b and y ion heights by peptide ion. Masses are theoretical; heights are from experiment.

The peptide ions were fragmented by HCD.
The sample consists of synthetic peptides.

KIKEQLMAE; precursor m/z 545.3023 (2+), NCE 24
148.060/48 "y1+"
219.098/100 "y2+"
242.186/16 "b2+"
350.138/22 "y3+"
370.281/9 "b3+"
370.737/6 "b6++"
436.257/38 "b7++"
471.776/77 "b8++"
499.324/6 "b4+"
591.281/5 "y5+"
627.382/9 "b5+"
720.323/3 "y6+"
740.466/27 "b6+"
848.418/19 "y7+"
871.507/62 "b7+"
942.544/20 "b8+"
961.502/20 "y8+"

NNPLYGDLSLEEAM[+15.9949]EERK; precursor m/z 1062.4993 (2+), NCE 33
229.093/94 "b2+"
303.214/14 "y2+"
326.146/100 "b3+"
432.257/15 "y3+"
439.230/37 "b4+"
561.299/11 "y4+"
761.856/12 "y13++"
779.372/21 "y6+"
843.388/16 "y14++"
908.414/20 "y7+"
948.456/38 "y16++"
974.458/10 "b9+"
1037.457/28 "y8+"
1087.542/14 "b10+"
1150.541/17 "y9+"
1237.573/41 "y10+"
1350.657/26 "y11+"
1465.684/17 "y12+"
1522.705/65 "y13+"
1685.769/38 "y14+"

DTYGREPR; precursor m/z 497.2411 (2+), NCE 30
175.119/15 "y1+"
217.082/8 "b2+"
272.172/100 "y2+"
389.204/3 "y6++"
401.214/2 "y3+"
439.728/75 "y7++"
593.268/8 "b5+"
722.310/60 "b6+"

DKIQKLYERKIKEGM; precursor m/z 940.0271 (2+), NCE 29
244.129/30 "b2+"
357.213/18 "b3+"
464.217/57 "y4+"
485.272/18 "b4+"
577.301/12 "y5+"
577.305/12 "y9++"
708.422/20 "b11++"
726.451/17 "b6+"
761.924/40 "y12++"
772.470/77 "b12++"
818.466/41 "y13++"
836.991/100 "b13++"
865.502/41 "b14++"
882.514/80 "y14++"
990.540/19 "y8+"
1153.603/24 "y9+"
1266.688/31 "y10+"
1394.782/22 "y11+"
1415.837/18 "b11+"

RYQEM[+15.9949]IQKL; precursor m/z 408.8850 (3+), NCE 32
132.102/45 "y1+"
224.619/13 "b3++"
260.197/50 "y2+"
320.172/79 "b2+"
362.658/9 "b5++"
388.255/20 "y3+"
448.230/90 "b3+"
501.340/12 "y4+"
577.273/100 "b4+"
648.375/10 "y5+"
724.308/26 "b5+"